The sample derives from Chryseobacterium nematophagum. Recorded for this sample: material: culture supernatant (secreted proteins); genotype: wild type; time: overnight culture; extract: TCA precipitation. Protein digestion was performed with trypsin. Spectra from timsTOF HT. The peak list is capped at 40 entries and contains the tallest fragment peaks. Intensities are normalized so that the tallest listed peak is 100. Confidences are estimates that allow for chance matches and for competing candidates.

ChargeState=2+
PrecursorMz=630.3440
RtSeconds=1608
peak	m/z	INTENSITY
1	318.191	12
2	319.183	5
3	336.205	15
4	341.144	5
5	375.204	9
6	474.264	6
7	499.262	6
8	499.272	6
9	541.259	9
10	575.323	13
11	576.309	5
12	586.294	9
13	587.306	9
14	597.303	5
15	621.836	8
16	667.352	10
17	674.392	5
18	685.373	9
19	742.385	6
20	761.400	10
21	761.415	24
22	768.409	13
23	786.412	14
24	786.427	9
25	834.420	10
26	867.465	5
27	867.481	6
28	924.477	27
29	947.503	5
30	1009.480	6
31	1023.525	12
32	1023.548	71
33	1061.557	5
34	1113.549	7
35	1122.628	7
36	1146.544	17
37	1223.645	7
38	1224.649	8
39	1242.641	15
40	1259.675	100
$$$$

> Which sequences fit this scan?
HVVYSVTVNNK
Conf.: 99%
Other possibilities: none close

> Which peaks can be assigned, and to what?
375.204: y3
474.264: y4
575.323: y5
674.392: y6
761.415: y7
924.477: y8
1023.548: y9
1122.628: y10
336.205: b3
499.262: b4
586.294: b5
685.373: b6
786.412: b7
1113.549: b10
318.191: b3-H2O
667.352: b6-H2O
768.409: b7-H2O
867.465: b8-H2O
621.836: parent-NH3++
1259.675: parent

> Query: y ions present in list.
y3, y4, y5, y6, y7, y8, y9 and y10.

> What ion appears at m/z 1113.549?
The peak at m/z 1113.549 is assigned to b10, which represents the first 10 residues (HVVYSVTVNN), charge 1+.

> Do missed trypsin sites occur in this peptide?
Zero.